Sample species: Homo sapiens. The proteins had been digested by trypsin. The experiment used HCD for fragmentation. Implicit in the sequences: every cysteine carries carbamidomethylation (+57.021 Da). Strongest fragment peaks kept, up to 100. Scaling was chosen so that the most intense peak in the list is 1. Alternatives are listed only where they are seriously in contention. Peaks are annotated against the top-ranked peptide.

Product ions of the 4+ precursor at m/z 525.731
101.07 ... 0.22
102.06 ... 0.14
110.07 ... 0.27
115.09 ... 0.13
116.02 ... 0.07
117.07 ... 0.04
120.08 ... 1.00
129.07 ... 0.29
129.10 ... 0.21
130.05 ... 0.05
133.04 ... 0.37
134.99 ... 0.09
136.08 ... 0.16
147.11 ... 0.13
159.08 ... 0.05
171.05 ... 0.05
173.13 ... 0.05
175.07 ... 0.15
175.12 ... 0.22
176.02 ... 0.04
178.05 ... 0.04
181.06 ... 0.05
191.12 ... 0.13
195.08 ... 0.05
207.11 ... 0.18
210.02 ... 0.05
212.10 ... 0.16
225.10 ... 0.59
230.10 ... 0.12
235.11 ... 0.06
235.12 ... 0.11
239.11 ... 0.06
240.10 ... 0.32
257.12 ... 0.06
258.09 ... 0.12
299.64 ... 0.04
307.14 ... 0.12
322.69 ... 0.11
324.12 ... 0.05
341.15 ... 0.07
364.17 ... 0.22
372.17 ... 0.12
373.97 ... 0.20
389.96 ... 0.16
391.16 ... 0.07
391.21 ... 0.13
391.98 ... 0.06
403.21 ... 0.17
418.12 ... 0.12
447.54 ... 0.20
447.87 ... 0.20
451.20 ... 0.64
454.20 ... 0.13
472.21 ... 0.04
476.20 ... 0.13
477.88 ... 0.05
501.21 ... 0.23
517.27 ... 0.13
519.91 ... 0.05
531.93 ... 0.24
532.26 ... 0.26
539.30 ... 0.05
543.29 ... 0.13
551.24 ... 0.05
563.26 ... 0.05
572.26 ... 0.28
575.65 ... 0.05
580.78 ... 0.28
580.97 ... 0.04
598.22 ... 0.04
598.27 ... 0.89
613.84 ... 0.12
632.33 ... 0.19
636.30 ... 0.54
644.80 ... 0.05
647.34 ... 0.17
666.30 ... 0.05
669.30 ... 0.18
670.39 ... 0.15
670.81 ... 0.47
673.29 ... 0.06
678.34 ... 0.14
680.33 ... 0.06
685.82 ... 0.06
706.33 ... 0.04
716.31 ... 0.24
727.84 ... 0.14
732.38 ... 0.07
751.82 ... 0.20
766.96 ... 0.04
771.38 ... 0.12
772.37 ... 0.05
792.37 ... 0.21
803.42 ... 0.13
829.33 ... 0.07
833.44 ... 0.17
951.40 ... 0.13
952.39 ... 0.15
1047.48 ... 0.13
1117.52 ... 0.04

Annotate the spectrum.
{"147.11": "y1", "307.14": "y2", "364.17": "y3", "451.20": "y4", "669.30": "y6", "829.33": "y7", "225.10": "b2", "372.17": "b3", "501.21": "b4", "598.27": "b5", "299.64": "b5++", "572.26": "b9++", "636.30": "b10++", "716.31": "b11++", "477.88": "b11+++", "751.82": "b12++", "129.10": "y1-H2O", "563.26": "b9-H2O++", "771.38": "PERPYQ internal", "101.07": "imm. Q", "102.06": "imm. E", "110.07": "imm. H", "120.08": "imm. F", "133.04": "imm. C(cam)", "136.08": "imm. Y"}

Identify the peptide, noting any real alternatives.
SHFEPERPYQCAFSGCK [secure]

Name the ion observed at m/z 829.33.
The m/z 829.33 peak is y7, meaning the last 7 residues (CAFSGCK), charge 1+.